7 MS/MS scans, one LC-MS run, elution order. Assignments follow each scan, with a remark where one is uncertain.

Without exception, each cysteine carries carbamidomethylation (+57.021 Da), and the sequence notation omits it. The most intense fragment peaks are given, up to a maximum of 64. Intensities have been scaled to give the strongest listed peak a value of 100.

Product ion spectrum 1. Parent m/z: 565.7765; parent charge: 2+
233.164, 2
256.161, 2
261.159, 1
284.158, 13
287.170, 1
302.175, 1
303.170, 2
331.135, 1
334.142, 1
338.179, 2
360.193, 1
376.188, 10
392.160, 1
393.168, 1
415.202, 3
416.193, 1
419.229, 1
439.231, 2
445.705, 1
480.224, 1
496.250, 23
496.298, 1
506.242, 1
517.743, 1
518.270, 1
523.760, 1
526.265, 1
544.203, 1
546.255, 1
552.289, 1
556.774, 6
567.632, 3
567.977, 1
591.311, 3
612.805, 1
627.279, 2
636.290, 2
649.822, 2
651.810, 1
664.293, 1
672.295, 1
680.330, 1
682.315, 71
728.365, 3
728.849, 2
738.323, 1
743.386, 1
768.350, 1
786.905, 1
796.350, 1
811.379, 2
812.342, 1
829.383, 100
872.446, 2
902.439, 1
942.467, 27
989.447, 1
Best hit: STIFDAGTYR (high, 99%)
Annotation: 233.16 = internal IF-28, 261.16 = internal IF, 284.16 = b(3)-18, 302.18 = b(3), 334.14 = internal FDA, 338.18 = y(2), 376.19 = internal IFD, 415.20 = y(7)^2+, 439.23 = y(3), 496.25 = y(4), 546.26 = b(5)-18, 556.77 = precursor-18^2+, 682.32 = y(6), 811.38 = y(7)-18, 829.38 = y(7), 942.47 = y(8)

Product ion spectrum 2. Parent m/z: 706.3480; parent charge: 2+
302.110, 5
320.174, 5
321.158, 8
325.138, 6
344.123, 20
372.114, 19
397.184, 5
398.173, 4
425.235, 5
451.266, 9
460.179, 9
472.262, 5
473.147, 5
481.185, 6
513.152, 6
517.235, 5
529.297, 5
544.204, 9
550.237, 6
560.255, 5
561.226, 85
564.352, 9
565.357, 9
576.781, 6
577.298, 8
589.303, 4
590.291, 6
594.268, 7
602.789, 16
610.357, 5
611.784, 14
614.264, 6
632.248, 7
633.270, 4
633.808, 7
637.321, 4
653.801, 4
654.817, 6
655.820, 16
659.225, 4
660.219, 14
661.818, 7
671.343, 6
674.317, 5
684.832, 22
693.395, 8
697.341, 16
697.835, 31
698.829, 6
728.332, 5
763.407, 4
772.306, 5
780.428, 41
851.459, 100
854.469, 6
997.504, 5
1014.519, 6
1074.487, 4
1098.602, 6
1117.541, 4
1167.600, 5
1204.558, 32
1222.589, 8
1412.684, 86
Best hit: TAN[Ammonia-loss]QYASELIYR (low, 45%); alternatively TANQ[Ammonia-loss]YASELIYR (very low, 25%); alternatively another sequence or form (very low, 30%)
Annotation, assuming the first: 320.17 = y(2)-18, 321.16 = y(2)-17, 398.17 = b(4), 451.27 = y(3), 460.18 = internal AN[Ammonia-loss]QY, 544.20 = b(5)-17, 561.23 = b(5), 564.35 = y(4), 611.78 = y(10)-17^2+, 614.26 = b(6)-18, 655.82 = y(11)^2+, 693.40 = y(5), 697.34 = precursor-18^2+, 697.84 = precursor-17^2+, 763.41 = y(6)-17, 780.43 = y(6), 851.46 = y(7), 997.50 = y(8)-17, 1014.52 = y(8), 1222.59 = y(10)-17

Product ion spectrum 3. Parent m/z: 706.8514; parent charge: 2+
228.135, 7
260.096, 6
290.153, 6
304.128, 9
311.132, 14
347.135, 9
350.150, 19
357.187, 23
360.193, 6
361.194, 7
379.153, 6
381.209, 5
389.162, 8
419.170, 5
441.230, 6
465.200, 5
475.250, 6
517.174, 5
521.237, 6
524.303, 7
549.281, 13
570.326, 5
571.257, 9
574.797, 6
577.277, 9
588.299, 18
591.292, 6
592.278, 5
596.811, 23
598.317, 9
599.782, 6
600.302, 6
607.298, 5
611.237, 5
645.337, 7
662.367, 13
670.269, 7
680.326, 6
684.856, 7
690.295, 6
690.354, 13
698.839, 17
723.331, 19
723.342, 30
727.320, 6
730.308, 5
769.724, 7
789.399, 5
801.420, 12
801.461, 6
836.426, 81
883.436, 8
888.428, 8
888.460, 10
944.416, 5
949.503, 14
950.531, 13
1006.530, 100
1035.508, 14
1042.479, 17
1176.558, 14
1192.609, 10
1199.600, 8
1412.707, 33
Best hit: GYWGILNNNAYK (high, 99%)
Annotation: 228.14 = internal LN, 350.15 = internal YW, 381.21 = y(3), 389.16 = b(3)-18, 475.25 = y(8)^2+, 549.28 = a(5), 577.28 = b(5), 588.30 = y(10)-17^2+, 592.28 = y(5)-17, 596.81 = y(10)^2+, 662.37 = a(6), 690.35 = b(6), 723.34 = y(6), 836.43 = y(7), 949.50 = y(8), 1006.53 = y(9), 1192.61 = y(10)

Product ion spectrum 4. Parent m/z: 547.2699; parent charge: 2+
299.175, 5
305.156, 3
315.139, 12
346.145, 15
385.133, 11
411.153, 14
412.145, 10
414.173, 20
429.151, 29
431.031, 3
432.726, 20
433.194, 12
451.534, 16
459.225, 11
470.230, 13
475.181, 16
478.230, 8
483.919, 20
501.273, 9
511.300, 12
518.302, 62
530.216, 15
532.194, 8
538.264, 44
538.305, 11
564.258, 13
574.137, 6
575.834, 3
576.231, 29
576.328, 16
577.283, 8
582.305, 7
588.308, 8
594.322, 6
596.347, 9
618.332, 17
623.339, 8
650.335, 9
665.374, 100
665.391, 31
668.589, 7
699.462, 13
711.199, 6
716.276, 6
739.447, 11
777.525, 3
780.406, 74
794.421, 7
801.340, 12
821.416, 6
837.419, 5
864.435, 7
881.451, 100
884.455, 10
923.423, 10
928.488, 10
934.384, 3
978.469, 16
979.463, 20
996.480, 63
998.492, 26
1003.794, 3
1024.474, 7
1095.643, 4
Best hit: PDTDFPVFR (high, 99%)
Annotation: 305.16 = y(2)-17, 411.15 = b(4)-18, 459.23 = internal DFPV, 518.30 = y(4), 538.26 = precursor-18^2+, 576.23 = b(5), 665.37 = y(5), 780.41 = y(6), 864.44 = y(7)-17, 881.45 = y(7), 978.47 = y(8)-18, 979.46 = y(8)-17, 996.48 = y(8)

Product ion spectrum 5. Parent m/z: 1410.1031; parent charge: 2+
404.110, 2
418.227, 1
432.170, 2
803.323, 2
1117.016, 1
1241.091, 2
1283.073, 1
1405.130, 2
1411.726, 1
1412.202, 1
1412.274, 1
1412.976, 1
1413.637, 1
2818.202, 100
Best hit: STQDIFGEFDGKDYDQEYFDGDVK selected as M+1 (low, 60%); alternatively another sequence or form (low, 40%)
Annotation: 418.23 = y(4), 432.17 = b(4), 2818.20 = precursor

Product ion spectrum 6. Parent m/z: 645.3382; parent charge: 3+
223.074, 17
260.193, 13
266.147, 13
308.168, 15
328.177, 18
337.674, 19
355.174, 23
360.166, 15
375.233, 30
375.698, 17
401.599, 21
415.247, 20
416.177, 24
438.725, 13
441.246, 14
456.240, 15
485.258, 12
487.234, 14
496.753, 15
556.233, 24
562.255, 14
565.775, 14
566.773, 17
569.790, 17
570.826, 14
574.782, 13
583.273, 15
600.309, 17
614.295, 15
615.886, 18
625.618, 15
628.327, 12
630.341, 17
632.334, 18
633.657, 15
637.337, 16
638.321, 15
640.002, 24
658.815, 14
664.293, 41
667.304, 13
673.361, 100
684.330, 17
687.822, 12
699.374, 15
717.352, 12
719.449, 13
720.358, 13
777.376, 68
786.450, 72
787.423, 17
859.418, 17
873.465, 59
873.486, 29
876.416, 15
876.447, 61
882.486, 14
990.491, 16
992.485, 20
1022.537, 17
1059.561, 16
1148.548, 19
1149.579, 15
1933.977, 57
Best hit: KGSFEDIVNASINTT[Dehydrated]LSR (very low, 30%); alternatively KGSFEDIVNASINT[Dehydrated]TLSR (very low, 5%); alternatively another sequence or form (medium, 65%)
Annotation, assuming the first: 328.18 = y(6)-18^2+, 375.23 = y(3), 438.73 = b(8)^2+, 441.25 = y(4)-17, 487.23 = b(9)-17^2+, 565.78 = b(11)-18^2+, 574.78 = b(11)^2+, 664.29 = b(6), 673.36 = y(6), 777.38 = b(7), 786.45 = y(7), 859.42 = b(8)-17, 873.49 = y(8), 876.45 = b(8), 990.49 = b(9), 1148.55 = b(11)

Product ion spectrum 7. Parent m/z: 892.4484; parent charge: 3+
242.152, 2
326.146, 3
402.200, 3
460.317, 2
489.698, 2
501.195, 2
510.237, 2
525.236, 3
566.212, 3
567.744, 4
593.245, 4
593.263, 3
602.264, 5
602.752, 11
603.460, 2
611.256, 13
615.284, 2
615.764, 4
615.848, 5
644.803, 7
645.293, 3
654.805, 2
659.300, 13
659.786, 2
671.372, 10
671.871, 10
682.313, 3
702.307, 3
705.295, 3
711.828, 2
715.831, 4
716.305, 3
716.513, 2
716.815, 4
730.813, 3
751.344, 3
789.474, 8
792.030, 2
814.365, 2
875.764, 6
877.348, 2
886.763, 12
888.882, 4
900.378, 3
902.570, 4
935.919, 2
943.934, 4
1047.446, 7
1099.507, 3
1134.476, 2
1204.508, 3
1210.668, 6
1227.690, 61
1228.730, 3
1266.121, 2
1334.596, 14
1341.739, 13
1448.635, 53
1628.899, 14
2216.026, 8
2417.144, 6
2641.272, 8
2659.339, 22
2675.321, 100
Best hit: FDGRDNGDGISSINPNNIESLTVLK (fairly high, 90%)
Annotation: 326.15 = internal NPN, 402.20 = internal SSIN, 460.32 = y(4), 567.74 = b(11)^2+, 602.26 = b(12)-18^2+, 602.75 = b(12)-17^2+, 611.26 = b(12)^2+, 659.30 = b(13)-17^2+, 671.37 = y(12)^2+, 671.87 = y(12)^2+ 13C, 705.30 = b(6), 715.83 = b(14)-18^2+, 716.31 = b(14)-17^2+, 789.47 = y(7), 877.35 = b(8), 886.76 = precursor-17^3+, 902.57 = y(8), 943.93 = b(18)^2+, 1047.45 = b(10), 1099.51 = b(21)-18^2+, 1134.48 = b(11), 1204.51 = b(12)-17, 1210.67 = y(11)-17, 1227.69 = y(11), 1334.60 = b(13), 1341.74 = y(12), 1448.64 = b(14), 1628.90 = y(15), 2216.03 = b(21), 2675.32 = precursor

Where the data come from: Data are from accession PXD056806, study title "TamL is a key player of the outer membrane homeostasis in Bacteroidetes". The sample was sourced from Flavobacterium johnsoniae. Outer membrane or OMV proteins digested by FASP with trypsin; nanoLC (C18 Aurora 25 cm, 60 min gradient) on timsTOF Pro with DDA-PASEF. The sample: medium: CYE medium. Proteolytic enzyme: trypsin. Instrument | timsTOF Pro.